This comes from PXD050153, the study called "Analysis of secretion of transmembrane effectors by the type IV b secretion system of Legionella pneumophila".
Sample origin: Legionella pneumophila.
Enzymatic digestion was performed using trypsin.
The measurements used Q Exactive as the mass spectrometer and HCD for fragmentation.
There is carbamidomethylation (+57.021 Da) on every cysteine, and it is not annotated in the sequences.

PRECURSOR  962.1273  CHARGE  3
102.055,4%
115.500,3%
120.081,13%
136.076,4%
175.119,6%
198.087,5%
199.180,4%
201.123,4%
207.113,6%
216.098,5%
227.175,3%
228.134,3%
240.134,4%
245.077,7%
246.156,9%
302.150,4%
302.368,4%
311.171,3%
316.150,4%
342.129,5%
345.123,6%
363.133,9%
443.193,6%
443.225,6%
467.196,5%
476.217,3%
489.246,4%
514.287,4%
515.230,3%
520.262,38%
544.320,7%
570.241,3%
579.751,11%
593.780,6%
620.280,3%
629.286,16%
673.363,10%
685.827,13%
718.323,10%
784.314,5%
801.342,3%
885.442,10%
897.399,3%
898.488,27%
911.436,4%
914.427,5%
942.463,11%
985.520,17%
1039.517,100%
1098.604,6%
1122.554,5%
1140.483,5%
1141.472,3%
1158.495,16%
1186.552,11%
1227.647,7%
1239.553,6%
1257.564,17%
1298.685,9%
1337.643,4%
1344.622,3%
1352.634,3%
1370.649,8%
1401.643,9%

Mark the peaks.
175.119 is y1, 246.156 is y2, 544.320 is y5, 673.363 is y6, 885.442 is y8, 443.225 is y8^2, 942.463 is y9, 1039.517 is y10, 520.262 is y10^2, 1186.552 is y11, 593.780 is y11^2, 1344.622 is y13, 1401.643 is y14, 801.342 is b7, 914.427 is b8, 1158.495 is b10, 1257.564 is b11, 1370.649 is b12, 1122.554 is y11-CH4SO, 1337.643 is y14-CH4SO, 443.193 is b4-NH3, 784.314 is b7-NH3, 897.399 is b8-NH3, 1140.483 is b10-H2O, 1141.472 is b10-NH3, 1239.553 is b11-H2O, 1352.634 is b12-H2O, 198.087 is internal GSA-H2O, 199.180 is internal II-CO, 216.098 is internal GSA, 227.175 is internal II, 228.134 is internal NI, 245.077 is internal DE, 342.129 is internal PDE, 363.133 is internal GSAM(ox), 570.241 is internal PDELD, 102.055 is Imm-E, 120.081 is Imm-F

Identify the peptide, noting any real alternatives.
  QPFSPDELDEVIIGSAM(ox)PGPDEANIAR (prob. 99%)

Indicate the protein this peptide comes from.
Acetyl-CoA C-acetyltransferase (JBJ86_02875, A0AAN5PHP2), residues 48 to 74; the same sequence is also encoded elsewhere (other genes: 5).

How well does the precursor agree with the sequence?
m/z calculated: 962.1272. Resulting error: +0.1 ppm.